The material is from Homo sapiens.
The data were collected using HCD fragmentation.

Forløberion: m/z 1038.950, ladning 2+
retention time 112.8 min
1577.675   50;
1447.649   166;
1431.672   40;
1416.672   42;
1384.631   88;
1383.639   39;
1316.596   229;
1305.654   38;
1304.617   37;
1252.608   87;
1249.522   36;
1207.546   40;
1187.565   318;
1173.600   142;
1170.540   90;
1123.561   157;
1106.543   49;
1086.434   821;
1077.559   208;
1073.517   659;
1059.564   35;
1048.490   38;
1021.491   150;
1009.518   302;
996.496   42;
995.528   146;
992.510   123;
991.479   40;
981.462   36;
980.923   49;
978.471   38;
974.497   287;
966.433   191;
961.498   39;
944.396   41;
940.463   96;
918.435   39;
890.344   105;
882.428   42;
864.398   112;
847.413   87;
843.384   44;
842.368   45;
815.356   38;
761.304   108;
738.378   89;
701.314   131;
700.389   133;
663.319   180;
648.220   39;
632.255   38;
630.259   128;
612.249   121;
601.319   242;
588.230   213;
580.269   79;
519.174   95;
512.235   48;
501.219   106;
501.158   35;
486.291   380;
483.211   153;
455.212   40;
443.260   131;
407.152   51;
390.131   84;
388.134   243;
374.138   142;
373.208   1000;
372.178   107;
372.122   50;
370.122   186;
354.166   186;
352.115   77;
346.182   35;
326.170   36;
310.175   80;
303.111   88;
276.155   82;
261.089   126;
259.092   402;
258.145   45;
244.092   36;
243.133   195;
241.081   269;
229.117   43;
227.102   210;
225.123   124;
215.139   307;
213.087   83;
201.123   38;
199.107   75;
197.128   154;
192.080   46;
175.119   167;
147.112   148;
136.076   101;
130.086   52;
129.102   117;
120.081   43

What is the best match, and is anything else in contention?
EIEEEMENPEM[+15.9949]VDLPEK (99%)

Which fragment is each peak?
147.112 y1
276.155 y2
373.208 y3
486.291 y4
601.319 y5
700.389 y6
847.413 y7
1073.517 y9
1187.565 y10
1316.596 y11
1447.649 y12
243.133 b2
372.178 b3
501.219 b4
630.259 b5
761.304 b6
890.344 b7
129.102 y1-H2O
130.086 y1-NH3
258.145 y2-H2O
1009.518 y9-CH4SO
1123.561 y10-CH4SO
1170.540 y10-NH3
1252.608 y11-CH4SO
1383.639 y12-CH4SO
225.123 b2-H2O
354.166 b3-H2O
483.211 b4-H2O
612.249 b5-H2O
215.139 a2
326.170 internal DLP
370.122 internal EEE-H2O
372.122 internal EEM-H2O
374.138 internal PEM[+15.9949]
388.134 internal EEE
390.131 internal EEM
455.212 internal DLPE
519.174 internal EEEM
588.230 internal PEM[+15.9949]VD
701.314 internal PEM[+15.9949]VDL

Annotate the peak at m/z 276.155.
m/z 276.155 is assigned as y2, that is, the last 2 residues (EK), charge 1+.

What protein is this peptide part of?
Metastasis-associated protein MTA1 (MTA1, Q13330), residues 82 to 98.

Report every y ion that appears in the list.
y1, y2, y3, y4, y5, y6, y7, y9, y10, y11 and y12.